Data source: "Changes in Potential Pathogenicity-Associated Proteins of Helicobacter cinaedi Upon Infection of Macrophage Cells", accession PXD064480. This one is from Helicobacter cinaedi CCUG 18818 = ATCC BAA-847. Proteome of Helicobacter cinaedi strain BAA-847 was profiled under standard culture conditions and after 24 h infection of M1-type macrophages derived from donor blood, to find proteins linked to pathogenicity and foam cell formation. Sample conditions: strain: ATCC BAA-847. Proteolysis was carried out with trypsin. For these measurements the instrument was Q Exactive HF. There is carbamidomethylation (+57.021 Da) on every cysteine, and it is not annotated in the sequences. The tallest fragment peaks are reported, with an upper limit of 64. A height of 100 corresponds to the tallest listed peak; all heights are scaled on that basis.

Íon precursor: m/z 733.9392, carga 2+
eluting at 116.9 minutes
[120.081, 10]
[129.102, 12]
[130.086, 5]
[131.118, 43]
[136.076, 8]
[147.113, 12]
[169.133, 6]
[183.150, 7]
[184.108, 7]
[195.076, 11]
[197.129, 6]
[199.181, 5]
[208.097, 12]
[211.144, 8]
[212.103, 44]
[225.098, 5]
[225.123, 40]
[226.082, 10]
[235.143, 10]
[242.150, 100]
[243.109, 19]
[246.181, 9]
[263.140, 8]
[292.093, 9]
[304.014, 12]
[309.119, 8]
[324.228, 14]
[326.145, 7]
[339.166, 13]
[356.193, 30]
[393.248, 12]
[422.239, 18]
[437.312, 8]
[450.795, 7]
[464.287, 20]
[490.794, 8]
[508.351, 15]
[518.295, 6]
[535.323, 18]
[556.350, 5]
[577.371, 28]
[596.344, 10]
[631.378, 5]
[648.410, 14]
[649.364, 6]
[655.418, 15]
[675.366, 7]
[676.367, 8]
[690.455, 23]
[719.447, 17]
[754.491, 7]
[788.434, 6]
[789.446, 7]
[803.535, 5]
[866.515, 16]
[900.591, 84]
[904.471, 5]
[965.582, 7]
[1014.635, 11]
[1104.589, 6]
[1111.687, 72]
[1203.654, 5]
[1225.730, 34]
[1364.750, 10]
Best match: LQNPNPIILAFVK
Certainty: 0.99
Modifications: none
Formula: C70H115N17O17
Theoretical neutral mass: 1465.8657 Da
Share of listed intensity explained: 72%
Backbone bonds with an ion: 11 of 12
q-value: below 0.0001
Precursor neutral mass: 1465.864 Da
Stretches of unproven order: L1-Q2
Peak annotations: 147.113 y(1); 246.181 y(2); 393.248 y(3); 464.287 y(4); 577.371 y(5); 690.455 y(6); 803.535 y(7); 900.591 y(8); 450.795 y(8)^2; 1014.635 y(9); 1111.687 y(10); 556.350 y(10)^2; 1225.730 y(11); 242.150 b(2); 356.193 b(3); 129.102 y(1)-H2O; 130.086 y(1)-NH3; 225.123 b(2)-NH3; 339.166 b(3)-NH3; 183.150 internal-PI-CO; 184.108 internal-NP-CO; 211.144 internal-PI; 212.103 internal-NP; 243.109 internal-QN; 324.228 internal-PII; 326.145 internal-NPN; 422.239 internal-PNPI; 437.312 internal-PIIL; 508.351 internal-PIILA; 535.323 internal-PNPII; 648.410 internal-PNPIIL; 655.418 internal-PIILAF; 120.081 immonium F